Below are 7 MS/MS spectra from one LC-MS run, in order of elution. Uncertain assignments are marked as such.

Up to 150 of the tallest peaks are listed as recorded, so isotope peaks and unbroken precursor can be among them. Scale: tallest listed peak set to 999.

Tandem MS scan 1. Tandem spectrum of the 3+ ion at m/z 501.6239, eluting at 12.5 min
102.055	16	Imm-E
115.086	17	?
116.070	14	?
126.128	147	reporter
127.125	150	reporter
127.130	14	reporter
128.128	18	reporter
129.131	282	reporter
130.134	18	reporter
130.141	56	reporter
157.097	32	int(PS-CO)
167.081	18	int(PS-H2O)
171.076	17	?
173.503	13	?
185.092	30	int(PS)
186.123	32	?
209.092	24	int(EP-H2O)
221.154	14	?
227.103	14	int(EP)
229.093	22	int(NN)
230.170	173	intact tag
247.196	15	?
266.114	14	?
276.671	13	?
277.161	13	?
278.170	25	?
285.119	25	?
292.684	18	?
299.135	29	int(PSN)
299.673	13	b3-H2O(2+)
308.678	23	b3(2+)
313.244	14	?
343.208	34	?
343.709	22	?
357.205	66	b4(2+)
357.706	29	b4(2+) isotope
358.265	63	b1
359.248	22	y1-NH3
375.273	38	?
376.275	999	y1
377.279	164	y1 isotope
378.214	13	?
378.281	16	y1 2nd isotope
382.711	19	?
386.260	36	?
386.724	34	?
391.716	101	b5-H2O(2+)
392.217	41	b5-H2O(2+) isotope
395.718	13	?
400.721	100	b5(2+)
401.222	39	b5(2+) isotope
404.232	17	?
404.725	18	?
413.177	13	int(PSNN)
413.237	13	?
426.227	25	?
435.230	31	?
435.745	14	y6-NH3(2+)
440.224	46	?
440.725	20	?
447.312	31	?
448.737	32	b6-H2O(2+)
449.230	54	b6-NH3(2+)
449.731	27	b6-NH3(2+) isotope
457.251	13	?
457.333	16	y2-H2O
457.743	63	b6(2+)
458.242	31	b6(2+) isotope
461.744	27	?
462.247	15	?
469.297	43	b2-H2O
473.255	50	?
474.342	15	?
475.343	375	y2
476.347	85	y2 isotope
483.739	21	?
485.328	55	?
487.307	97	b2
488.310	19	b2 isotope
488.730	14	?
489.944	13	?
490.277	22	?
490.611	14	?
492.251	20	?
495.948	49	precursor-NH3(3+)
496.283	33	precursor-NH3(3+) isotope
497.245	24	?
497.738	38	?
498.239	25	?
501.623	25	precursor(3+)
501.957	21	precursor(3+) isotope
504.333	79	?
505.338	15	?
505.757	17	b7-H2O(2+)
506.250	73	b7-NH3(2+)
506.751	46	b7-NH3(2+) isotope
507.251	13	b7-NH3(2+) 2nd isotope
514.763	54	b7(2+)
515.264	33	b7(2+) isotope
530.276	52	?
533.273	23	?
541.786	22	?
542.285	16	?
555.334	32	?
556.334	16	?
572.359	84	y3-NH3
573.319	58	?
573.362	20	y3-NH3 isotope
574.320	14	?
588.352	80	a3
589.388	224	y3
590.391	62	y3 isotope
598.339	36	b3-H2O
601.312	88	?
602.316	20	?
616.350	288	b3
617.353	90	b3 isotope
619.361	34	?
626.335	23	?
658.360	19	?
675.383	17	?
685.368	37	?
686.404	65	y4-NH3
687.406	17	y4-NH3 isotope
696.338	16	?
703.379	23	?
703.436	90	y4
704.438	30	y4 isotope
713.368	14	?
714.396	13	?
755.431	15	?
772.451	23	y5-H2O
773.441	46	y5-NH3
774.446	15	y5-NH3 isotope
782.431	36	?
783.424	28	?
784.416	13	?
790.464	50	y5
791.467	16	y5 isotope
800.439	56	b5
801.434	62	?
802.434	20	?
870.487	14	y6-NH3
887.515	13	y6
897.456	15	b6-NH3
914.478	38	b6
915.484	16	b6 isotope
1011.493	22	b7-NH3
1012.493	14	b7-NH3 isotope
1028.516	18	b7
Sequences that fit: {"(tmt)-KEEPSNNVK(tmt)": "probable, 95%"}
Mods: a TMT 6/10/11-plex tag on the N-terminus and a TMT 6/10/11-plex tag on K9
Intensity explained: 75%
Backbone bonds with an ion: 8 of 8
Precursor neutral mass: 1501.850 Da

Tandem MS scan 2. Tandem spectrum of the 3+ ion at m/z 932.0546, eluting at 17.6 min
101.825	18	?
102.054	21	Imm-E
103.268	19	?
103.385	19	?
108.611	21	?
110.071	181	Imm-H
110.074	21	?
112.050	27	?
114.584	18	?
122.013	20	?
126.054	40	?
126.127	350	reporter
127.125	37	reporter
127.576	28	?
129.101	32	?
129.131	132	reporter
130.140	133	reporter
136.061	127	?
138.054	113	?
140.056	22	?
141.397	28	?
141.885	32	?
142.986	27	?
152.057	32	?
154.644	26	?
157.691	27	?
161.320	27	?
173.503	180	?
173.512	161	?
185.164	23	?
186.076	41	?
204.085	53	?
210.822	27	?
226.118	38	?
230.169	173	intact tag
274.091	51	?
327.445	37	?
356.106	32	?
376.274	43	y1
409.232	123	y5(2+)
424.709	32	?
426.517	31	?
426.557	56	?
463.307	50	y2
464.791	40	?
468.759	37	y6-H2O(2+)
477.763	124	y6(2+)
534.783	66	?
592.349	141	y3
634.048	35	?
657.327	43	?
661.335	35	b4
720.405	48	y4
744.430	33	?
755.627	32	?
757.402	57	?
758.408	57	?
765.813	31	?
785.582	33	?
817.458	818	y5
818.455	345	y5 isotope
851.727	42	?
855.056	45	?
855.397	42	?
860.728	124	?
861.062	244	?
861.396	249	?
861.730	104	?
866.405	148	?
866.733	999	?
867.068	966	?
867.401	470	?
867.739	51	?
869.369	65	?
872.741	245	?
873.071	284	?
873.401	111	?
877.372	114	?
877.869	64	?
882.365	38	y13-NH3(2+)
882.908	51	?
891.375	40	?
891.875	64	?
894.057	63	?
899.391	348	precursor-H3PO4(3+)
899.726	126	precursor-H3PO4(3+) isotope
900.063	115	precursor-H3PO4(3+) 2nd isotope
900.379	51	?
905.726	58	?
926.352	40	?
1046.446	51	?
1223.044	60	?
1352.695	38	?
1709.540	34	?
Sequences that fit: {"(tmt)-SSQES(ph)GEET(ph)GSQEN(deam)HPQESK(tmt)": "possible, 40%", "(tmt)-SSQES(ph)GEET(ph)GSQ(deam)ENHPQESK(tmt)": "unlikely, 25%", "(tmt)-SSQ(deam)ES(ph)GEET(ph)GSQENHPQESK(tmt)": "unlikely, 10%"}
Precursor neutral mass: 2793.142 Da

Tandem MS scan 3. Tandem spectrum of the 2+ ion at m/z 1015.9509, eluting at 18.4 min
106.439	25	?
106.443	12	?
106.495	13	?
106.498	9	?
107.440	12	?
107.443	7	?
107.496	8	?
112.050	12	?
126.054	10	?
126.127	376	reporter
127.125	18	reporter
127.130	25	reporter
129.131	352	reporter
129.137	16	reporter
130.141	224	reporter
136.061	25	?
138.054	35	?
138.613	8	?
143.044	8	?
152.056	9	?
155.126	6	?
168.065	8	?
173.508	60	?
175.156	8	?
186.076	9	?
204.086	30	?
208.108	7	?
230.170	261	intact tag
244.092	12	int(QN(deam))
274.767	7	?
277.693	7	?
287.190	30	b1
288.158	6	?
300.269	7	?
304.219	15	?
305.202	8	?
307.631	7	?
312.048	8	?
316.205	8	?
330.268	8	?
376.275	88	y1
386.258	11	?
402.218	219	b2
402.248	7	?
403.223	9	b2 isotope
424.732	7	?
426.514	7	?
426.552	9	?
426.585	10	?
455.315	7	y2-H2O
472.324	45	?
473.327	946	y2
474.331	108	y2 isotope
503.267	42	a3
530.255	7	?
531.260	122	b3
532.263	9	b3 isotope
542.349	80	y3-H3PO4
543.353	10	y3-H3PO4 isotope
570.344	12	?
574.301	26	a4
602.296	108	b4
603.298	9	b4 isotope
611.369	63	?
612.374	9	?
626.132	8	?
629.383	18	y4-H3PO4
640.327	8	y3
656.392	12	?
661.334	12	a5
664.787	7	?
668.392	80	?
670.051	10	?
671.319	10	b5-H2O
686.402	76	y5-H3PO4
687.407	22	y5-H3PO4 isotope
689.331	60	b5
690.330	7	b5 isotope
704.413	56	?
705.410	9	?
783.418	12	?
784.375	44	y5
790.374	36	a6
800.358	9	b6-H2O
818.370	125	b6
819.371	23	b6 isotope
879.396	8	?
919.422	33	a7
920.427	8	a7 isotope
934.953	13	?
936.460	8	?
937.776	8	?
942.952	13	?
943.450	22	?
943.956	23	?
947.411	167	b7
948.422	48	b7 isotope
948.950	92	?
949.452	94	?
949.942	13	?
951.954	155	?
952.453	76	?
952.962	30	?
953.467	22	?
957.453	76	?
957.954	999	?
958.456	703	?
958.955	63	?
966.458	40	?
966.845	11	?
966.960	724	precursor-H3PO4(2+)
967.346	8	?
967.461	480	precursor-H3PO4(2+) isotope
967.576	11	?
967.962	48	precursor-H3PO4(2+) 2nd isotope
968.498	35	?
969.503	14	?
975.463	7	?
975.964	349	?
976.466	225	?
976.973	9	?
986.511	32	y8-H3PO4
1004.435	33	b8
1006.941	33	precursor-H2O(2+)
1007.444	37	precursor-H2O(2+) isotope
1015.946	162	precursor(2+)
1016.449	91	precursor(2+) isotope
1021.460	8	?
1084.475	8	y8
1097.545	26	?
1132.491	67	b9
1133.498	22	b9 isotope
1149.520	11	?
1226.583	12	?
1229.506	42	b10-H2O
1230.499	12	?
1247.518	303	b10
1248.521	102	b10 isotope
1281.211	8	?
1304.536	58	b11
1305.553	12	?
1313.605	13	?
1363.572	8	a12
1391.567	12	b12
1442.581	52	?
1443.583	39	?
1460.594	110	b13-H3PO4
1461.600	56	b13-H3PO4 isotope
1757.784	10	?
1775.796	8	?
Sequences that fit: {"(tmt)-GDEASEEGQN(deam)GSS(ph)PK(tmt)": "probable, 90%"}
Mods: a TMT 6/10/11-plex tag on the N-terminus, deamidation on N10, phosphorylation on S13 and a TMT 6/10/11-plex tag on K15
Intensity explained: 60%
Backbone bonds with an ion: 14 of 14
Precursor neutral mass: 2029.887 Da

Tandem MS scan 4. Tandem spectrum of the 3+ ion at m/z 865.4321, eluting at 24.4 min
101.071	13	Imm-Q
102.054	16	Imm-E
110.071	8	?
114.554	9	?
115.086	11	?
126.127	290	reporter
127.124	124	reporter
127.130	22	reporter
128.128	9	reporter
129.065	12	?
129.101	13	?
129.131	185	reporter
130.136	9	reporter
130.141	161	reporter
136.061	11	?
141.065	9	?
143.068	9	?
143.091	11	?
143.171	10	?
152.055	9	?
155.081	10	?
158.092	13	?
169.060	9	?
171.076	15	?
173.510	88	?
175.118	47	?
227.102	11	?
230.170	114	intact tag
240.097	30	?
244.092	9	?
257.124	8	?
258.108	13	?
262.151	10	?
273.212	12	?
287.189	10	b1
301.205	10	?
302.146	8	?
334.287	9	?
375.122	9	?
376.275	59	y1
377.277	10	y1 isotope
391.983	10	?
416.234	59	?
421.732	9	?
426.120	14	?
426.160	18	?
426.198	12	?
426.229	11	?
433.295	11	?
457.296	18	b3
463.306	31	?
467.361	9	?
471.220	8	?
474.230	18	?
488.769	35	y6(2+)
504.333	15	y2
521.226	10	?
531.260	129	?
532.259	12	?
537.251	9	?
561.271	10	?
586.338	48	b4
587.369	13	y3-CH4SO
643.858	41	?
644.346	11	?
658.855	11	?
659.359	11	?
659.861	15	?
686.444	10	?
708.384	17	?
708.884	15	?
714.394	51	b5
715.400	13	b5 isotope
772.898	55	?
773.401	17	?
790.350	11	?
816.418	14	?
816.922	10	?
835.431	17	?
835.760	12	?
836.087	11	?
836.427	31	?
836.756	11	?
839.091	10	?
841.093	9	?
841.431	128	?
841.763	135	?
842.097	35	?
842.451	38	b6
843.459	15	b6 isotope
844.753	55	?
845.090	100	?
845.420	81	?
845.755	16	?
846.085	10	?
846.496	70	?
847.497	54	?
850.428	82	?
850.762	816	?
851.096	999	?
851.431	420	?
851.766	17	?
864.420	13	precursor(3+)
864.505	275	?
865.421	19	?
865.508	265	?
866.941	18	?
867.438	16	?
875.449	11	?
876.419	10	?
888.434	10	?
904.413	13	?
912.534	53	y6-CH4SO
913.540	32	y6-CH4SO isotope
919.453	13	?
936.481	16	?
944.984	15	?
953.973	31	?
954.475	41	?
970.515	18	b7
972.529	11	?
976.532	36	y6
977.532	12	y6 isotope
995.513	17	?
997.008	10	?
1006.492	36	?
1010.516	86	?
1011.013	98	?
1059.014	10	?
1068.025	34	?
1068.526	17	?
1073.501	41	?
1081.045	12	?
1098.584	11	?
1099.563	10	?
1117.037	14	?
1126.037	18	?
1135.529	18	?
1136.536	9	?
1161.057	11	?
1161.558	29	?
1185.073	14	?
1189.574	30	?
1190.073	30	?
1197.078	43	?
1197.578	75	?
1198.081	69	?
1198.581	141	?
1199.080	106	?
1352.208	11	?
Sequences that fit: {"(tmt)-GVAEQQQQQGC(cam)GDPEVM(ox)QK(tmt) isolated at M+3": "likely, 80%", "(tmt)-GVAEQQQQQGC(cam)GDP(ox)EVMQK(tmt) isolated at M+3": "unlikely, 5%"}
These differ only in where the modification sits.
Precursor neutral mass: 2593.274 Da (M+3 peak)

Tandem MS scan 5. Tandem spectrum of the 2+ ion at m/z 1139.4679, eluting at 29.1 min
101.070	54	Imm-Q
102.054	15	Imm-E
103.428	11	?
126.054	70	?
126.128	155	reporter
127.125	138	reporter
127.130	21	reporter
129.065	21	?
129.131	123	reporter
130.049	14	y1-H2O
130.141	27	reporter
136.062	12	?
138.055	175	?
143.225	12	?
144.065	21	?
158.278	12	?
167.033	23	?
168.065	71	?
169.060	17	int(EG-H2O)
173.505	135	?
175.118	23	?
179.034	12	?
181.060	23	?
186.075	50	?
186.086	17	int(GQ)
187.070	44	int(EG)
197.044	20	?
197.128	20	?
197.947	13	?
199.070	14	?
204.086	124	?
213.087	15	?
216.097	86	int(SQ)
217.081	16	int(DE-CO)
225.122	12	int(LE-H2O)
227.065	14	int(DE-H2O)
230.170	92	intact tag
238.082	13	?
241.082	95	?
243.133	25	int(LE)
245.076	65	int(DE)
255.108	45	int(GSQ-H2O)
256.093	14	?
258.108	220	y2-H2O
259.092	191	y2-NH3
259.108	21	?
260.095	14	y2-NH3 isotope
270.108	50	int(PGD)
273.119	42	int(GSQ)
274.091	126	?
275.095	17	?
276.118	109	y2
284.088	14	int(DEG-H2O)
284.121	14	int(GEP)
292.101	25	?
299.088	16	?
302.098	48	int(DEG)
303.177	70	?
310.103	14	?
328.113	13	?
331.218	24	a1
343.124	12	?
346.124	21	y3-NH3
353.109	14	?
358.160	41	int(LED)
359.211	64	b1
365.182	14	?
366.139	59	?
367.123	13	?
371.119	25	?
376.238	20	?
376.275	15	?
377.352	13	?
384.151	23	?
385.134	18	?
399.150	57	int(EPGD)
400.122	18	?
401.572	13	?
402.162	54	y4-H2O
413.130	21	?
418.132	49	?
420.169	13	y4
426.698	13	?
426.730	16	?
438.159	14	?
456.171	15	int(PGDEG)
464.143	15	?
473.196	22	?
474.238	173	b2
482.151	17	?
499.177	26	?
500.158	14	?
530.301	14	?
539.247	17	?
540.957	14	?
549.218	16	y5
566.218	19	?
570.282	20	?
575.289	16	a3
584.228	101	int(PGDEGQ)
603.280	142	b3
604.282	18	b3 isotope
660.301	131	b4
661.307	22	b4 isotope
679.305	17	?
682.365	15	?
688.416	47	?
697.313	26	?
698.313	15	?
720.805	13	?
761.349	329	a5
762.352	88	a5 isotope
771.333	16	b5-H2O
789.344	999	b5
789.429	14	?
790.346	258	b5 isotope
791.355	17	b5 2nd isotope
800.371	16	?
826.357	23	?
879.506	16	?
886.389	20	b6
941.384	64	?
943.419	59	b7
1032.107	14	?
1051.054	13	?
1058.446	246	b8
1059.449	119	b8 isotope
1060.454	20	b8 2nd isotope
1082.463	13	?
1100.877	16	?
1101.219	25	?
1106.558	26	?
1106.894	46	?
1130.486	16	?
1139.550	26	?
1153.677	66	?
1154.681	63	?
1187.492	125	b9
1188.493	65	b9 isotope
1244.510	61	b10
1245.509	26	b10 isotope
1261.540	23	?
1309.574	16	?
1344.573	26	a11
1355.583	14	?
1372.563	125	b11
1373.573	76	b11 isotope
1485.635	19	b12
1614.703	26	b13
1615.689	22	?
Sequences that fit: {"(tmt)-EDEGEPGDEGQLEDEGSQE": "confident, 99%"}
Mods: a TMT 6/10/11-plex tag on the N-terminus
Intensity explained: 68%
Backbone bonds with an ion: 16 of 18
Precursor neutral mass: 2276.921 Da

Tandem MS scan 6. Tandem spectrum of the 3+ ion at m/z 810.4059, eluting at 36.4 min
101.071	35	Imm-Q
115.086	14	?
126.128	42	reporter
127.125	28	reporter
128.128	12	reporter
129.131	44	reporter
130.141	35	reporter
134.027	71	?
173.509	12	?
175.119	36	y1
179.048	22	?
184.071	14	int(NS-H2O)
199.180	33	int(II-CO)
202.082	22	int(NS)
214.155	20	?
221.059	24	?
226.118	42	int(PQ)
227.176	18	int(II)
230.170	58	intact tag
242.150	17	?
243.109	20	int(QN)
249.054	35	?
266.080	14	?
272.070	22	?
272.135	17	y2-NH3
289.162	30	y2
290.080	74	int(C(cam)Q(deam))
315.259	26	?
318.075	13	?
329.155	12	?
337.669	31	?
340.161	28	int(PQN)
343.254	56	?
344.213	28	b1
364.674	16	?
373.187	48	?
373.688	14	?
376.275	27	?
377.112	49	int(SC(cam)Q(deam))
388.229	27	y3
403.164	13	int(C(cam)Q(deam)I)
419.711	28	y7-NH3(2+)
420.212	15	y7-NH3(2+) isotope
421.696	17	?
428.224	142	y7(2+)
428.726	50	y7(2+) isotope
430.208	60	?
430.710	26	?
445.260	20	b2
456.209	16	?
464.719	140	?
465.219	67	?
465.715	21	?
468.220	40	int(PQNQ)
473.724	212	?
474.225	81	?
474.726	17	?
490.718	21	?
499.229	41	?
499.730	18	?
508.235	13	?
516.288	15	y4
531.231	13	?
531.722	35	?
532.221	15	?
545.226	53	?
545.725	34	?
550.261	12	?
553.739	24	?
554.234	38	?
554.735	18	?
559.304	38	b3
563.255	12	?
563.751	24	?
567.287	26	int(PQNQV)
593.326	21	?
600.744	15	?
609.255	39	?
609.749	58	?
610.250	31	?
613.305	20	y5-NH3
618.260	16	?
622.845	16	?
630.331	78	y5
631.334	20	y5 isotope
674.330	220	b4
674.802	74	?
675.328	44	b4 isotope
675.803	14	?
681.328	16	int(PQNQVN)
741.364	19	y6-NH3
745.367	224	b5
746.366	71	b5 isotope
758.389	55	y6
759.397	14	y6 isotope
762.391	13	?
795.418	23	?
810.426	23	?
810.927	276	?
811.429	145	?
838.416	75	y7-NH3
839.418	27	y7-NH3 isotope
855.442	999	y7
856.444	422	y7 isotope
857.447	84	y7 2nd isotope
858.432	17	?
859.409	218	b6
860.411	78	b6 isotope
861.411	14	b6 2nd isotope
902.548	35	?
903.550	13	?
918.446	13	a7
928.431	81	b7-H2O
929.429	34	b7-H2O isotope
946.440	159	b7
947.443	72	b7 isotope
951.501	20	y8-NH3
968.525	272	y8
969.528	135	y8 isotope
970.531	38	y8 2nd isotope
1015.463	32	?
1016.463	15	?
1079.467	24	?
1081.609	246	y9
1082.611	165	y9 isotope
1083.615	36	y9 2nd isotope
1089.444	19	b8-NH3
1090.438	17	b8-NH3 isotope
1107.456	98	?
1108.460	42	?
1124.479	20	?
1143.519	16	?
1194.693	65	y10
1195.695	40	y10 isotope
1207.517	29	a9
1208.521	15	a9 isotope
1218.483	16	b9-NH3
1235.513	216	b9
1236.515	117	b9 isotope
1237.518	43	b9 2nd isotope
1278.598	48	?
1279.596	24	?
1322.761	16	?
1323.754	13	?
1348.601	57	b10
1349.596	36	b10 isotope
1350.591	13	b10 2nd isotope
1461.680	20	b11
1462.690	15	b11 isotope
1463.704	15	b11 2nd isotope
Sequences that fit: {"(tmt)-NTNDANSC(cam)Q(deam)IIIPQNQVNR": "confident, 99%"}
Mods: a TMT 6/10/11-plex tag on the N-terminus, carbamidomethylation on C8 and deamidation on Q9
Intensity explained: 68%
Backbone bonds with an ion: 17 of 18
Precursor neutral mass: 2428.196 Da

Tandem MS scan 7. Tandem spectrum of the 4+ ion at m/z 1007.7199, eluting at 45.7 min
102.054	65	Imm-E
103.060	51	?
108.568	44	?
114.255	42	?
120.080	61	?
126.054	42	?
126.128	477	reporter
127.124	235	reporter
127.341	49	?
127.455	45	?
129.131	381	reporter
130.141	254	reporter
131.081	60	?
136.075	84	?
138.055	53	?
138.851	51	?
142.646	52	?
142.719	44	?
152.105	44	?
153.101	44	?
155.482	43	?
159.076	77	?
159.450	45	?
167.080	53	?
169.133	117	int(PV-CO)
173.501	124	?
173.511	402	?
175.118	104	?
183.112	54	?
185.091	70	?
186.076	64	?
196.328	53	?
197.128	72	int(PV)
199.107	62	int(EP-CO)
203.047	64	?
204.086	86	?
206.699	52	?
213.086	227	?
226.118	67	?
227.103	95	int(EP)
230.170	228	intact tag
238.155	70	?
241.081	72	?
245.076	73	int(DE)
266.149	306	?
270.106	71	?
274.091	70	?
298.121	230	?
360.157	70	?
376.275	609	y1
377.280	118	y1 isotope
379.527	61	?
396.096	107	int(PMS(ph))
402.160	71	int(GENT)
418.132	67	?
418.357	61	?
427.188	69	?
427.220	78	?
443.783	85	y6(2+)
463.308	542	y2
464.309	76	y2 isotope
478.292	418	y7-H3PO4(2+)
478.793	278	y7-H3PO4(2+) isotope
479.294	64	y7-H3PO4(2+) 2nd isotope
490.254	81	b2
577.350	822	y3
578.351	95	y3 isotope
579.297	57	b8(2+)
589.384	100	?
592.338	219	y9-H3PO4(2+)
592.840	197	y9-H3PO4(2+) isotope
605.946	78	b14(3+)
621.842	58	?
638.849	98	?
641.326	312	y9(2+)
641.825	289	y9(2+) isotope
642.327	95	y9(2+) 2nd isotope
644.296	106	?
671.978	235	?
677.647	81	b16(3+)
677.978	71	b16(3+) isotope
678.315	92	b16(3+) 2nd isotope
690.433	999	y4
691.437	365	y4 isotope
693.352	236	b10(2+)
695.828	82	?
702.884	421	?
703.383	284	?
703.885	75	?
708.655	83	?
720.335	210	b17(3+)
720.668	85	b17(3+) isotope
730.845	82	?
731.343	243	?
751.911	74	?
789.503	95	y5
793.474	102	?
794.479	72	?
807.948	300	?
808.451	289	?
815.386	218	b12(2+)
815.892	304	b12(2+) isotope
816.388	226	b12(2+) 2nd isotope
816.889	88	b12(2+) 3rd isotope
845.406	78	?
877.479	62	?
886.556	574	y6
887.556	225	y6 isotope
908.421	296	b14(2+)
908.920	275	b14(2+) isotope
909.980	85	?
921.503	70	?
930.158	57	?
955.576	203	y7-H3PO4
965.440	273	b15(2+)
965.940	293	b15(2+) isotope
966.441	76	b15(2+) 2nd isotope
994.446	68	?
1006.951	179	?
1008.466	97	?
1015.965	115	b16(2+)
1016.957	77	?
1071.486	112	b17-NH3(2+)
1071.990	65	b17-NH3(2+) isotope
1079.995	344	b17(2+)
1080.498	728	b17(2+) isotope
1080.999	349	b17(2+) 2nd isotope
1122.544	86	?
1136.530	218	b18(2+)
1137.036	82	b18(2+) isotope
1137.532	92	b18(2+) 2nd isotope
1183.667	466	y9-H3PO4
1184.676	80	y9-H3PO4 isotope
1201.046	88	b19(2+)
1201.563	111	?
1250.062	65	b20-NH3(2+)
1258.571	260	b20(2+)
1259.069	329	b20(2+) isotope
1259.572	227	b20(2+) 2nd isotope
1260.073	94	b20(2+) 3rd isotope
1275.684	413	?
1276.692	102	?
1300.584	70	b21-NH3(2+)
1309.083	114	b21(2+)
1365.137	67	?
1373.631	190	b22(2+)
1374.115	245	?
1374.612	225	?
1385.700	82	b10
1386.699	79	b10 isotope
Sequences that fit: {"(tmt)-MESLSSHRIDEDGENTQIEDTEPMS(ph)PVLNSK(tmt) isolated at M+1": "confident, 99%"}
Mods: a TMT 6/10/11-plex tag on the N-terminus, phosphorylation on S25 and a TMT 6/10/11-plex tag on K31
Intensity explained: 66%
Backbone bonds with an ion: 19 of 30
Precursor neutral mass: 4026.850 Da (M+1 peak)

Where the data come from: Sample source (organism): Homo sapiens. The sample: material: pituitary tumour tissue; clinical group: non-functioning pituitary tumour; extract: TiO2 phosphopeptide enrichment; tmt channels: non-invasive/non-recurrent (126), invasive (127, 129), recurrent (130); fraction: bRPLC fraction 12. The proteins underwent trypsin digestion. Mass spectrometer LTQ Orbitrap, fragmentation HCD.